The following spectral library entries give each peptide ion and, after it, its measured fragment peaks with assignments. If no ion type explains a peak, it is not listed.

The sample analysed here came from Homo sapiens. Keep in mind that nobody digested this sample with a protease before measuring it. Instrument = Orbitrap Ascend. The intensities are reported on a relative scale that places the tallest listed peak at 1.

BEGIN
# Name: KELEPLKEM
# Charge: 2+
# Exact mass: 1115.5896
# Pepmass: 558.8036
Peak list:
150.0585=0.04 [y1];
240.1343=0.06 [b2-H2O];
258.1451=0.03 [b2];
261.0905=0.11 [y2-H2O];
339.2392=0.06 [internal PLK];
371.2287=0.02 [b3];
407.1954=0.04 [y3];
468.2820=0.05 [internal EPLK];
482.2604=0.01 [b4-H2O];
500.2726=0.08 [b4];
549.8009=0.02 [parent-H2O(2+)];
617.3333=0.15 [y5];
692.3996=0.01 [b6-H2O];
710.4086=0.13 [b6];
728.3664=0.02 [y6-H2O];
838.5031=0.12 [b7];
859.4608=0.09 [y7];
949.5351=0.06 [b8-H2O];
967.5473=0.13 [b8];
988.5068=0.08 [y8];
1116.5964=1.00 [parent]
END
Probability: 99%

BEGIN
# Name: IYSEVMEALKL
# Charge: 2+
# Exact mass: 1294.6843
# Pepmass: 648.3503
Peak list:
132.1021=0.07 [y1];
136.0757=0.41 [Imm-Y];
249.1598=0.67 [a2];
251.1029=0.04 [internal YS];
260.1970=0.08 [y2];
261.0906=0.05 [internal ME];
277.1558=0.09 [b2];
332.1276=0.09 [internal MEA];
444.3173=0.04 [y4];
582.8033=0.06 [b10(2+)];
639.3464=0.05 [parent-H2O(2+)];
704.4022=0.12 [y6];
932.5125=0.06 [y8];
1001.5421=0.06 [y9-H2O];
1019.5453=1.00 [y9];
1182.6106=0.13 [y10]
END
Probability: 99%